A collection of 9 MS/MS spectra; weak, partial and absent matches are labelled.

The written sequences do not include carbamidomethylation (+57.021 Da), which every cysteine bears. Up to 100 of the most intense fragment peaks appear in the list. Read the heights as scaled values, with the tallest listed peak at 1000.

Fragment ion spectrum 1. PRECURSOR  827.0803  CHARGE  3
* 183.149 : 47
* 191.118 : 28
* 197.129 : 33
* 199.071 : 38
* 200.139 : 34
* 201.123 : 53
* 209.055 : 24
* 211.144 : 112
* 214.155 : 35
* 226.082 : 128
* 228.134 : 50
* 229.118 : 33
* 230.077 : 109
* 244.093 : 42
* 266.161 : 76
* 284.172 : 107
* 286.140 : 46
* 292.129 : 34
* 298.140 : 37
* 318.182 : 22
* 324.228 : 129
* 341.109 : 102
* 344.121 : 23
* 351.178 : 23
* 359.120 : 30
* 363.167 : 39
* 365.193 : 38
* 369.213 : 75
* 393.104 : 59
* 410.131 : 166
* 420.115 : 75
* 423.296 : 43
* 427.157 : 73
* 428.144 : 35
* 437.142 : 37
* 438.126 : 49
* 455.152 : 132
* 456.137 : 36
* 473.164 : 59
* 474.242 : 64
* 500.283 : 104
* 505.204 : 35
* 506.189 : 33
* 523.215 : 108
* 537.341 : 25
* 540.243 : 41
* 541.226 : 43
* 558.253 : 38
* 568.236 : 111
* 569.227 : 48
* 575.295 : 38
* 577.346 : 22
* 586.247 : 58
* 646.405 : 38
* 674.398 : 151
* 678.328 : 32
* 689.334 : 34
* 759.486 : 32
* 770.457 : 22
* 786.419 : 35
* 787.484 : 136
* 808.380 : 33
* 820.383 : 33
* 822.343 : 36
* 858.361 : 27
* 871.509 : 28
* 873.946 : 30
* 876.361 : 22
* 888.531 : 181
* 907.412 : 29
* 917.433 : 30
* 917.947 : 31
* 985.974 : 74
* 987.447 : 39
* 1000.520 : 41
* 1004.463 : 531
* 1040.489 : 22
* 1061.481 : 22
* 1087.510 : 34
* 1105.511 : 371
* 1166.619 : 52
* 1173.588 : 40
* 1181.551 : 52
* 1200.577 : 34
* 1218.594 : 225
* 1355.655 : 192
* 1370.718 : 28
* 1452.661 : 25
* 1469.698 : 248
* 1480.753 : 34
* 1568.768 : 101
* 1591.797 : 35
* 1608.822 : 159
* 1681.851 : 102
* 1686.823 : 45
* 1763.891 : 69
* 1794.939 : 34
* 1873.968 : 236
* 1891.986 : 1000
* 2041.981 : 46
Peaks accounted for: 183.149 -> int IP-CO, 200.139 -> int NI-CO, 211.144 -> int IP, 226.082 -> b2-H2O, 228.134 -> int NI, 230.077 -> int ND, 244.093 -> b2, 266.161 -> y2-H2O, 284.172 -> y2, 286.140 -> int TPS, 292.129 -> int YQ, 324.228 -> int IPL, 341.109 -> b3-H2O, 344.121 -> int NDN, 351.178 -> int VNH, 359.120 -> b3, 365.193 -> int NHL, 423.296 -> int PLLV, 455.152 -> b4-H2O, 456.137 -> b4-NH3, 473.164 -> b4, 537.341 -> int PLLVN, 558.253 -> a5, 568.236 -> b5-H2O, 575.295 -> y4, 586.247 -> b5, 674.398 -> int PLLVNH, 678.328 -> y11²⁺, 689.334 -> y5, 820.383 -> y6, 907.412 -> y7, 1004.463 -> y8, 1087.510 -> y9-H2O, 1105.511 -> y9, 1200.577 -> y10-H2O, 1218.594 -> y10, 1355.655 -> y11, 1452.661 -> y12-NH3, 1469.698 -> y12, 1568.768 -> y13, 1681.851 -> y14, 1794.939 -> y15, 1873.968 -> y16-H2O, 1891.986 -> y16
Best hit: ENDNIPLLVNHLTPSMNYQHK at M+2
How sure: 99%
Calculated monoisotopic mass: 2476.2169 Da; Matched intensity: 64%; Stretches of unproven order: E1-N2, Y18-Q19, H20-K21

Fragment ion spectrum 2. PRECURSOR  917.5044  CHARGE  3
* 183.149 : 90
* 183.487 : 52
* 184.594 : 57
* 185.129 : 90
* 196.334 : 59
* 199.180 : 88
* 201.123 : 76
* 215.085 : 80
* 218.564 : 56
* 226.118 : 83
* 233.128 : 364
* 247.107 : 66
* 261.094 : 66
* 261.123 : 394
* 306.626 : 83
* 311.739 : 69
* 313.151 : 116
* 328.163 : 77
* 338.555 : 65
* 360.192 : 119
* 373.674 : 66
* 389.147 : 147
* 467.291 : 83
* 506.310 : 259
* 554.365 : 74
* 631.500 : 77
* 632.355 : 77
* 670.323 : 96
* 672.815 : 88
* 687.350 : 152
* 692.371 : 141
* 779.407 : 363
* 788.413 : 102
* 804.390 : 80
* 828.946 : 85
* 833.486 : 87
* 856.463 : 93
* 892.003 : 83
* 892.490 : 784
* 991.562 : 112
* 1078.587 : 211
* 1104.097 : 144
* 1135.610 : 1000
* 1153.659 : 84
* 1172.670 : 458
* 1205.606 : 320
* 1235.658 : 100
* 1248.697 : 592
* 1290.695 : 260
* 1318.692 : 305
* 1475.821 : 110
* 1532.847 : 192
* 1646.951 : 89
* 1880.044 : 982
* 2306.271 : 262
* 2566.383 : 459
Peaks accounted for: 185.129 -> b2, 201.123 -> int LS, 233.128 -> int PY-CO, 261.123 -> int PY, 328.163 -> int VNN, 360.192 -> int PYV, 506.310 -> y4, 632.355 -> int PHLGNI, 687.350 -> int PYVNNV, 692.371 -> y6, 779.407 -> y7, 892.003 -> y17²⁺, 892.490 -> y8, 991.562 -> y9, 1078.587 -> y10, 1104.097 -> y21²⁺, 1135.610 -> y11, 1248.697 -> y12, 1475.821 -> y14, 1532.847 -> y15, 1880.044 -> y18, 2306.271 -> y22, 2566.383 -> y24
Best hit: ALPYVNNVPHLGNIIGSVLSADIFAR
How sure: 99%
Calculated monoisotopic mass: 2749.4915 Da; Mass error: -0.1 ppm; Matched intensity: 65%; Stretches of unproven order: A1-L2, P3-Y4, N6-V8, H10-L11, N13-I14, A21-D22, I23-R26

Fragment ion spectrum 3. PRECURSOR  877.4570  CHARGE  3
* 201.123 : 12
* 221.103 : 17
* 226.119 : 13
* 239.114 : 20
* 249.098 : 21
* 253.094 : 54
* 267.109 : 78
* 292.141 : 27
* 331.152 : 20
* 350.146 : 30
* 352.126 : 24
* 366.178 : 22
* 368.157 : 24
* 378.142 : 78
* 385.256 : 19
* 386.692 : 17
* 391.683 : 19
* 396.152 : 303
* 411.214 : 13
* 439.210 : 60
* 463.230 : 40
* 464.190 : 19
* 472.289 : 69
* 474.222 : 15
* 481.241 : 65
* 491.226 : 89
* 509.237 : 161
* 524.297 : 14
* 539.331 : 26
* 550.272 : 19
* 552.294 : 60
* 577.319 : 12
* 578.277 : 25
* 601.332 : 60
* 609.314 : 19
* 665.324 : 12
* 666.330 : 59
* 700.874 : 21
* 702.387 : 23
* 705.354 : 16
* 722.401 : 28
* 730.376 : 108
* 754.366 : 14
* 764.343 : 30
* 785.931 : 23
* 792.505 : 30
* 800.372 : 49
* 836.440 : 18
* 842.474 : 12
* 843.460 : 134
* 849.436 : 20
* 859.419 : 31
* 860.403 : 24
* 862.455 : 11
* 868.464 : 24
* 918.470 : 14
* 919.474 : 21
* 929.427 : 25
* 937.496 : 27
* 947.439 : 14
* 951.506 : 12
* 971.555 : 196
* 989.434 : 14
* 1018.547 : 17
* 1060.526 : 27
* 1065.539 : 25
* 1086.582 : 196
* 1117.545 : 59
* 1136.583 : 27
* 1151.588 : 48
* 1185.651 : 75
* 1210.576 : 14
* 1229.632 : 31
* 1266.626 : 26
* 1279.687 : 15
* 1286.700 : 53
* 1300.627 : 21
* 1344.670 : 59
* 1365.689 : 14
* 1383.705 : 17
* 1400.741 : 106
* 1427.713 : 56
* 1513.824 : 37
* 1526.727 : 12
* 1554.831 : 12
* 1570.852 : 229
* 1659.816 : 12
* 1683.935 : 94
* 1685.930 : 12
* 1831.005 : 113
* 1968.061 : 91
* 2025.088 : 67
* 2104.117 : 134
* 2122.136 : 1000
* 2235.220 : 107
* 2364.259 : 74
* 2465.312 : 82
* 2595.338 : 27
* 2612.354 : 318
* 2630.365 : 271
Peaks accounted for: 201.123 -> int TV, 239.114 -> a2, 249.098 -> b2-H2O, 267.109 -> b2, 292.141 -> int PGH, 368.157 -> a3, 378.142 -> b3-H2O, 385.256 -> y3, 391.683 -> b7-H2O²⁺, 396.152 -> b3, 439.210 -> int PGHF, 472.289 -> y4, 474.222 -> b8²⁺, 481.241 -> a4, 491.226 -> b4-H2O, 509.237 -> b4, 550.272 -> b10-H2O²⁺, 552.294 -> int PGHFI, 601.332 -> y5, 609.314 -> int PGHFIG, 700.874 -> y12²⁺, 730.376 -> y6, 785.931 -> y14²⁺, 800.372 -> b7, 842.474 -> y15²⁺, 843.460 -> y7, 929.427 -> b8-H2O, 947.439 -> b8, 971.555 -> y8, 1060.526 -> b9, 1086.582 -> y9, 1117.545 -> b10, 1185.651 -> y10, 1286.700 -> y11, 1344.670 -> b12, 1383.705 -> y12-NH3, 1400.741 -> y12, 1427.713 -> b13-H2O, 1513.824 -> y13, 1570.852 -> y14, 1659.816 -> b15, 1683.935 -> y15, 1831.005 -> y16, 1968.061 -> y17, 2025.088 -> y18, 2104.117 -> y19-H2O, 2122.136 -> y19, 2235.220 -> y20, 2364.259 -> y21, 2465.312 -> y22, 2630.365 -> precursor
Best hit: (fo)-HTELPGHFIGLNTVDKLEESPLR
How sure: 90%
Calculated monoisotopic mass: 2629.3500 Da; Mass error: -0.3 ppm; Matched intensity: 77%; Stretches of unproven order: P21-R23

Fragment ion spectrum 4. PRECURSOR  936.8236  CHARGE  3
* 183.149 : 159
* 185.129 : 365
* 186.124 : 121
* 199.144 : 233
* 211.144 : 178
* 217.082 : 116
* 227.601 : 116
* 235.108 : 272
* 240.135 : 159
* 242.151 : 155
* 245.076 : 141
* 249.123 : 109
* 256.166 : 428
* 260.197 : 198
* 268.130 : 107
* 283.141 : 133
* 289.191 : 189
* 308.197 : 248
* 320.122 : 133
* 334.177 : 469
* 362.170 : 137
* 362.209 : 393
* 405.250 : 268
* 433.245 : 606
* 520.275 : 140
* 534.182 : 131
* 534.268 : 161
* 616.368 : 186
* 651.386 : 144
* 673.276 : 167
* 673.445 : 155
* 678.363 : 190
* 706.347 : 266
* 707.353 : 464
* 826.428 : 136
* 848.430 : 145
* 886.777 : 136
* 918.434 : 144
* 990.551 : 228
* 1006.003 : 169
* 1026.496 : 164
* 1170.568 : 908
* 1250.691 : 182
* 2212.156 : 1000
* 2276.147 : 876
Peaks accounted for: 199.144 -> b2, 260.197 -> y2, 308.197 -> int PPI, 334.177 -> int VYA, 362.209 -> b3, 405.250 -> a4, 433.245 -> b4, 520.275 -> int PPIPD, 616.368 -> y5, 990.551 -> y9, 2212.156 -> y20-CH4SO, 2276.147 -> y20
Best hit: VVYAVPPIPDQSQYM(ox)ISSSIVQEIK at M+1
How sure: 90%
Calculated monoisotopic mass: 2806.4463 Da; Matched intensity: 42%; Stretches of unproven order: P6-I16, S17-I20, V21-E23, I24-K25

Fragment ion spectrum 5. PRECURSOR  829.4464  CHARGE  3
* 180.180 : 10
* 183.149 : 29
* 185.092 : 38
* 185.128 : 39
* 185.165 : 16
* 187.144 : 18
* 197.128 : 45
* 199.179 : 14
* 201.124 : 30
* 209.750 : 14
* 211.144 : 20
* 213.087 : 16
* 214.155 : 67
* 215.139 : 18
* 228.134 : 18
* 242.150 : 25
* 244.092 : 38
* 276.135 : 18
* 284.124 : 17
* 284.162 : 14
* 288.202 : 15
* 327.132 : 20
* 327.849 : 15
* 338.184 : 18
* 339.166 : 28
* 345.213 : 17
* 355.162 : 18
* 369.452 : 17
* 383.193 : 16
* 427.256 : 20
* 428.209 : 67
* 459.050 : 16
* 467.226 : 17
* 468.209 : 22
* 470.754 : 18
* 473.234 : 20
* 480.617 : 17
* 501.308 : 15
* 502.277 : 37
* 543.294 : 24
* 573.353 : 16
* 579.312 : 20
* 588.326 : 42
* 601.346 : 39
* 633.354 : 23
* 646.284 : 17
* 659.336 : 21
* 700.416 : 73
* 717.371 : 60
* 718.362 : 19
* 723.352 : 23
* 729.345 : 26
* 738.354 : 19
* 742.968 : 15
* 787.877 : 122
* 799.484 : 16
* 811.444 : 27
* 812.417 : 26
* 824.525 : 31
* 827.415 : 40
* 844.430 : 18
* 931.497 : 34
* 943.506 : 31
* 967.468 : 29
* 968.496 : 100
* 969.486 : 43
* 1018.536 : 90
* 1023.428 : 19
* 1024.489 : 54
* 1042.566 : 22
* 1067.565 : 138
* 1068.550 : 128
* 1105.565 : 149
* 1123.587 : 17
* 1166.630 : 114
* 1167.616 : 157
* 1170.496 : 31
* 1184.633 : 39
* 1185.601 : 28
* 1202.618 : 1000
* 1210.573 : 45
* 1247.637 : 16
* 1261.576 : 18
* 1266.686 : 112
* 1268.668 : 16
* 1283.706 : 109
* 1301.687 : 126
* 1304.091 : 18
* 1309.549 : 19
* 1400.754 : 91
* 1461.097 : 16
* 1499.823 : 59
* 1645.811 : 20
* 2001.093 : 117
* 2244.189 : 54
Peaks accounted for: 185.092 -> int PS, 187.144 -> int TL-CO, 197.128 -> int VP, 214.155 -> a2, 215.139 -> int TL, 228.134 -> int IN, 242.150 -> b2, 244.092 -> int NE, 284.124 -> int EPG, 284.162 -> int VPS, 288.202 -> y2, 338.184 -> b3-H2O, 339.166 -> b3-NH3, 428.209 -> b8-H2O²⁺, 467.226 -> b4-H2O, 468.209 -> b4-NH3, 502.277 -> int PGPHL, 543.294 -> b10²⁺, 588.326 -> y4, 601.346 -> int PGPHLV, 633.354 -> b12-H2O²⁺, 717.371 -> y5, 931.497 -> y7, 968.496 -> b9-H2O, 969.486 -> b9-NH3, 1018.536 -> y8, 1067.565 -> b10-H2O, 1068.550 -> b10-NH3, 1105.565 -> y9, 1166.630 -> b11-H2O, 1167.616 -> b11-NH3, 1184.633 -> b11, 1185.601 -> y10-NH3, 1202.618 -> y10, 1266.686 -> b12-NH3, 1283.706 -> b12, 1301.687 -> y11, 1400.754 -> y12, 1499.823 -> y13, 2001.093 -> y18, 2244.189 -> y20
Best hit: QINEPGPHLVVVPSSTLENWLR at M+1
How sure: 99%
Calculated monoisotopic mass: 2484.3125 Da; Matched intensity: 72%; Stretches of unproven order: Q1-I2, N3-E4, P5-L9, T16-L17, N19-W20, L21-R22

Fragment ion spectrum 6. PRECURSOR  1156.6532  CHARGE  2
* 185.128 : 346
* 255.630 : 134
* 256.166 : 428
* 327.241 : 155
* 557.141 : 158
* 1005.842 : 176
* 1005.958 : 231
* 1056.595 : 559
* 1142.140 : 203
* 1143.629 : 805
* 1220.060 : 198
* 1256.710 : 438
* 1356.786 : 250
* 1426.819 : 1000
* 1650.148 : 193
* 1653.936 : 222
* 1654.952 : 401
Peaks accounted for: 185.128 -> int IA, 1056.595 -> y10, 1143.629 -> y11, 1256.710 -> y12, 1426.819 -> y14, 1653.936 -> y17, 1654.952 -> y17 iso1
Best hit: IISGMGVGGIAVLSPTLISETAPK at M+1
How sure: 60%
Also possible: anything else (40%)

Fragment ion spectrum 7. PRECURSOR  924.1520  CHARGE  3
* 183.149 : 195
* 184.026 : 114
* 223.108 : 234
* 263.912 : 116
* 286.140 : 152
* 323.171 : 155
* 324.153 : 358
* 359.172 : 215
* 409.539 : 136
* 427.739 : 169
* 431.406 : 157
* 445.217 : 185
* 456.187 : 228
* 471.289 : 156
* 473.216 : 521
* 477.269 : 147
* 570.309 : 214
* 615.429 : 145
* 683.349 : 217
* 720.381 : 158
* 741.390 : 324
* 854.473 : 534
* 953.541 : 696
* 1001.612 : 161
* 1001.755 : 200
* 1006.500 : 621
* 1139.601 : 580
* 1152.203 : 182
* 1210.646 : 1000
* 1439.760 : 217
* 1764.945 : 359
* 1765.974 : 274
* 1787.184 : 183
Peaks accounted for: 223.108 -> y2, 286.140 -> int VAD, 324.153 -> y3, 359.172 -> int PFN, 427.739 -> b7²⁺, 473.216 -> int PFNN, 477.269 -> b8²⁺, 570.309 -> b10²⁺, 683.349 -> int PFNNPI, 741.390 -> b6, 854.473 -> b7, 953.541 -> b8, 1006.500 -> y9, 1139.601 -> b10, 1210.646 -> b11, 1764.945 -> b16
Best hit: IRDIENLVADAVEVNIPFNNPITGF
How sure: 90%
Calculated monoisotopic mass: 2769.4337 Da; Mass error: +0.2 ppm; Matched intensity: 68%; Stretches of unproven order: I1-N6, A9-D10, V12-I16, P17-I22, G24-F25

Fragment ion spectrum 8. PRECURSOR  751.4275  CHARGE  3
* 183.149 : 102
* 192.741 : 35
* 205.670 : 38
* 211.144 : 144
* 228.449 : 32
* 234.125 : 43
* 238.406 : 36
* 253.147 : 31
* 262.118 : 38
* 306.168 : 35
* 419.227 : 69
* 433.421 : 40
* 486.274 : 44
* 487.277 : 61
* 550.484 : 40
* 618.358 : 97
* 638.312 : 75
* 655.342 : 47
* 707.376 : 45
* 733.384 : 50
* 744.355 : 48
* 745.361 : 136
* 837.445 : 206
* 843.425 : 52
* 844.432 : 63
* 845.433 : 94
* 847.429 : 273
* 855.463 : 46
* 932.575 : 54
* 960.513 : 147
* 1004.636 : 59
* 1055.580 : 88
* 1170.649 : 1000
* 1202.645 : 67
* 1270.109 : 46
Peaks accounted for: 183.149 -> int LP-CO, 211.144 -> int LP, 618.358 -> y6, 638.312 -> b6-NH3, 655.342 -> b6, 733.384 -> y7, 837.445 -> b8-H2O, 847.429 -> y8, 855.463 -> b8, 960.513 -> y9, 1055.580 -> y10-H2O, 1170.649 -> y11
Best hit: QEIGNLISILPLINDGSSLVR at M+1
How sure: 90%
Calculated monoisotopic mass: 2250.2583 Da; Matched intensity: 65%; Stretches of unproven order: Q1-L6, I7-S8, P11-L12, G16-R21

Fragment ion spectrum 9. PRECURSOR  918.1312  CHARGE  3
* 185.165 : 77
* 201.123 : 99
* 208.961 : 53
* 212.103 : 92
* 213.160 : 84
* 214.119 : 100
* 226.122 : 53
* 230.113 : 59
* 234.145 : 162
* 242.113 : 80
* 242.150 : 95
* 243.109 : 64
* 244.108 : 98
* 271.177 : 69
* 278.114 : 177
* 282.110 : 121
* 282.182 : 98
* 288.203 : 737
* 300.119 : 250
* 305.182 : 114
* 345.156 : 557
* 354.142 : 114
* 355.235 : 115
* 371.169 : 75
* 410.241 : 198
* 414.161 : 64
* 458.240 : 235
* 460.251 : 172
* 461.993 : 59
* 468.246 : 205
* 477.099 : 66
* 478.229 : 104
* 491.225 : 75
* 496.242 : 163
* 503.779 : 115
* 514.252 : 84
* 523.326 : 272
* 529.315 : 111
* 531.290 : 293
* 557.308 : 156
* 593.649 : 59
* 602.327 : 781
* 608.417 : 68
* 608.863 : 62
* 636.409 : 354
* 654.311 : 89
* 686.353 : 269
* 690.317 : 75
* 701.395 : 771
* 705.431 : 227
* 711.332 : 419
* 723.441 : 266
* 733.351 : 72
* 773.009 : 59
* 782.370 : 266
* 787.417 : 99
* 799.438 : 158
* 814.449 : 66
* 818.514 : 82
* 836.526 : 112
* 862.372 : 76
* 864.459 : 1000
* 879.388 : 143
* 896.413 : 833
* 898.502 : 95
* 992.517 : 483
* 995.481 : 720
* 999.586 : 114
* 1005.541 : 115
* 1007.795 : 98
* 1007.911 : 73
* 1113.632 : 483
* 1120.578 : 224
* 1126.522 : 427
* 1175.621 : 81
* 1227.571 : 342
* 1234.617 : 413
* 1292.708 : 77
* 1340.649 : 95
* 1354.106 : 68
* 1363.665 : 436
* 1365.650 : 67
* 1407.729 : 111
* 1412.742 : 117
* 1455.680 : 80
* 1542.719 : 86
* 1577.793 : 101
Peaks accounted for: 234.145 -> y2, 243.109 -> int NAG, 282.110 -> int PSD-H2O, 282.182 -> b3, 300.119 -> int PSD, 305.182 -> y3, 355.235 -> int IQL, 410.241 -> b4, 414.161 -> int NPSD, 468.246 -> y4, 478.229 -> int SLYN, 514.252 -> int PSDLT, 523.326 -> b5, 608.417 -> a6, 636.409 -> b6, 654.311 -> y6, 705.431 -> b7-H2O, 711.332 -> y7, 723.441 -> b7, 782.370 -> y8, 818.514 -> b8-H2O, 836.526 -> b8, 879.388 -> y9-NH3, 896.413 -> y9, 995.481 -> y10, 999.586 -> b9, 1113.632 -> b10, 1126.522 -> y11, 1227.571 -> y12, 1340.649 -> y13, 1412.742 -> b13, 1455.680 -> y14, 1542.719 -> y15
Best hit: PAIQLLSLYNPSDLTMVNAGGEYASK
How sure: 99%
Calculated monoisotopic mass: 2751.3789 Da; Mass error: -2.6 ppm; Matched intensity: 42%; Stretches of unproven order: P1-I3, G21-E22, S25-K26

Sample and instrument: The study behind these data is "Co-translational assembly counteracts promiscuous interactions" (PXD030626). Sampled organism(s): Saccharomyces cerevisiae. The protease here was trypsin. The mass spectrometer used for acquisition was Orbitrap Fusion Lumos. Multiply charged fragments may be listed at their singly charged m/z, since the data were charge-deconvoluted.